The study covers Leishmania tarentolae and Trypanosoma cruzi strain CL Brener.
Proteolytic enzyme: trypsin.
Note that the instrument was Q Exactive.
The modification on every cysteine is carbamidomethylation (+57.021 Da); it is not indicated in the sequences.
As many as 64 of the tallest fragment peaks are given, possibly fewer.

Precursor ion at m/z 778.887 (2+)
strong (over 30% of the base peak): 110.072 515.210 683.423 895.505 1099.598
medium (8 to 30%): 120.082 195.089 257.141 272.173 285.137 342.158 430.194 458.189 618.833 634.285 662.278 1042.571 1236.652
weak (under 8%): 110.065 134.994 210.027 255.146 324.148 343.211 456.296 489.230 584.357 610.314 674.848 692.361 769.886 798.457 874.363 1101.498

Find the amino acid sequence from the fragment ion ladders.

Precursor at m/z 778.887 and 2+, hence neutral mass 1555.759 Da.

Reading from the C-terminal end, the y series starts at water plus a proton (19.018):
y2 272.173: +253.155 = a gap consistent with P + R
y3 343.211: +71.038 = A
y4 456.296: +113.085 = L/I
y5 584.357: +128.061 = Q
y6 683.423: +99.066 = V
y7 798.457: +115.034 = D
y8 895.505: +97.048 = P
y9 1042.571: +147.066 = F
y10 1099.598: +57.027 = G
y11 1236.652: +137.054 = H
Remainder from the last y ion to MH+: 320.11 = a gap, left open

b series, N-terminal end first, starting from the mass of a proton (1.007):
b ion 458.189: +457.182 = a gap, left open
b ion 515.210: +57.021 = G
b ion 662.278: +147.068 = F
b ion 874.363: +212.085 = a gap consistent with D + P
b ion 1101.498: +227.135 = a gap consistent with A + R, or L/I + N, or Q + V

From these steps alone: [gap 320.11]HGFPDVQLA[gap 253.155]. L is written for L/I.

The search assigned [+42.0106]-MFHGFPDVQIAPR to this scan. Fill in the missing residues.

Gap 320.11 -> [+42.0106]-MF (320.119)
Gap 253.155 -> PR (253.154)
Its calculated mass is 1555.761 Da, and the precursor gives 1555.759.

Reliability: 99%
Fragment ions:
272.173  y2
343.211  y3
456.296  y4
584.357  y5
683.423  y6
798.457  y7
895.505  y8
1042.571  y9
1099.598  y10
1236.652  y11
618.833  y11++
692.361  y12++
458.189  b3
515.210  b4
662.278  b5
874.363  b7
1101.498  b9
255.146  y2-NH3
610.314  y11-NH3++
430.194  a3
634.285  a5
769.886  p-H2O++
195.089  int. HG
257.141  int. FH-CO
285.137  int. FH
342.158  int. FHG
489.230  int. FHGF
110.072  immonium H
120.082  immonium F